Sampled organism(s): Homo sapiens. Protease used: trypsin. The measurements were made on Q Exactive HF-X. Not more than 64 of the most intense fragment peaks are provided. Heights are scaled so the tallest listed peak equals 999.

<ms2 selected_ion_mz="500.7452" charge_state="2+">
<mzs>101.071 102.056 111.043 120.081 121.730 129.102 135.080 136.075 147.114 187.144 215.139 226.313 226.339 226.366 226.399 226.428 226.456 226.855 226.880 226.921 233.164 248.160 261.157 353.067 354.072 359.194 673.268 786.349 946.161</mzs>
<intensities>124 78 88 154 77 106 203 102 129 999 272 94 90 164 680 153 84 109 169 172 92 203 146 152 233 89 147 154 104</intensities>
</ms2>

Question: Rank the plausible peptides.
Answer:
1) TIIFC[+45.9877]ETK (confidence 0.99)

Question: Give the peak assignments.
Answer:
102.056  imm. E
120.081  imm. F
129.102  y1-H2O
147.114  y1
187.144  a2
215.139  b2
248.160  y2
359.194  y3-H2O
673.268  y5
786.349  y6